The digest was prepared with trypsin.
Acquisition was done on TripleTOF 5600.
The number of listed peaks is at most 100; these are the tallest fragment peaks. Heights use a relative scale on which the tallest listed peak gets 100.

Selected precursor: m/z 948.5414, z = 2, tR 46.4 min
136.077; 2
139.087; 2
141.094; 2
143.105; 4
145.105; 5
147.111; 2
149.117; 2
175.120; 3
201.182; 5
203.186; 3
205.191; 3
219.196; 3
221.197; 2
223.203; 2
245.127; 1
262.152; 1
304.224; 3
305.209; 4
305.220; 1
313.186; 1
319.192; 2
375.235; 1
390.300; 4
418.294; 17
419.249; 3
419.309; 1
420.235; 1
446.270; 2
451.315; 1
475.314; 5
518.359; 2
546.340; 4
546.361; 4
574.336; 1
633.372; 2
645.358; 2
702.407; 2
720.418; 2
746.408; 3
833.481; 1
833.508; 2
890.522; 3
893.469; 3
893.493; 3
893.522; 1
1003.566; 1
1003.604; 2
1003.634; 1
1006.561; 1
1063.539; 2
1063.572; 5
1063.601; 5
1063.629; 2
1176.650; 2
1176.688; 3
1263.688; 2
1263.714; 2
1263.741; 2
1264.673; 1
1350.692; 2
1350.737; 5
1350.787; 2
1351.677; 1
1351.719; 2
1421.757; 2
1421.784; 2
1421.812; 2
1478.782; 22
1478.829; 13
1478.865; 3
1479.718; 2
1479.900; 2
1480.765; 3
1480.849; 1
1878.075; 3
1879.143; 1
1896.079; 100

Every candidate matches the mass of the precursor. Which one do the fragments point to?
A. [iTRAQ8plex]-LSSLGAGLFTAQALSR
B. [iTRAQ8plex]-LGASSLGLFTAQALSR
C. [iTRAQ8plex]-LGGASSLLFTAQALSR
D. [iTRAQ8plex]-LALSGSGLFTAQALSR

B.

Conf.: 99%
Matched peaks: y1 at 175.120, y2-NH3 at 245.127, y2 at 262.152, internal QAL at 313.186, y3 at 375.235, a1 at 390.300, b1 at 418.294, y4 at 446.270, b2 at 475.314, a3 at 518.359, b3 at 546.361, y5 at 574.336, y6 at 645.358, b5-H2O at 702.407, b5 at 720.418, y7 at 746.408, b6 at 833.508, b7 at 890.522, y8 at 893.493, b8 at 1003.604, y9 at 1006.561, y10 at 1063.601, y11 at 1176.688, y12 at 1263.714, y13 at 1350.737, y14 at 1421.784, y15 at 1478.782, precursor at 1896.079